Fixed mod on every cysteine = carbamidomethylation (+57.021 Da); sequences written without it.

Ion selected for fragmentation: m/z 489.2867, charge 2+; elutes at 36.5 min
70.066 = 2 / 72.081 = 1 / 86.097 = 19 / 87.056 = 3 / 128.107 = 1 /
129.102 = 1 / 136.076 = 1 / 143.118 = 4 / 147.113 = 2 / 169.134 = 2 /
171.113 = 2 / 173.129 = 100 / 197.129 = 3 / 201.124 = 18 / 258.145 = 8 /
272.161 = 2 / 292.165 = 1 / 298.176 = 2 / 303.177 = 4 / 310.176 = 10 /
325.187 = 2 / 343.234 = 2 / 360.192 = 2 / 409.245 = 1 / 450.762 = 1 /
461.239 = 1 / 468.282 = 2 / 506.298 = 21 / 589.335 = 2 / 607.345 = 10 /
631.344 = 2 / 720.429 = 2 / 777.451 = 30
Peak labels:
70.066,immonium P
72.081,immonium V
86.097,immonium L/I
129.102,y(1)-H2O
136.076,immonium Y
143.118,int LG-CO
147.113,y(1)
169.134,int PV-CO
171.113,int LG
173.129,a(2)
197.129,int PV
201.124,b(2)
258.145,b(3)
272.161,int GIT
292.165,y(2)-H2O
298.176,int TPV
310.176,y(2)
360.192,int PVY
409.245,y(3)
461.239,int TPVY
506.298,y(4)
589.335,y(5)-H2O
607.345,y(5)
720.429,y(6)
777.451,y(7)
Peptide call: SLGITPVYK
Chance of being right: 99%
Runners-up: -
Molecular formula: C46H76N10O13
Calculated mass: 976.5593 Da
Mass error: -0.5 ppm
Cleavages seen: 7 of 8
From protein: Carbamoyl phosphate synthase large chain (carB, Q55756)
Position in protein: 518-526
Residues the ladder does not order: S1-L2

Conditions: Sampled organism(s): Synechocystis sp. PCC 6803 substr. GT-I. Conditions of this sample: strain: PCC 6803 substrain GT-I; material: cells; medium: BG-11; setting: turbidostat photobioreactor, artificial day-night light regime, 7% CO2. Digested with trypsin. Instrument and fragmentation method: Q Exactive HF, HCD.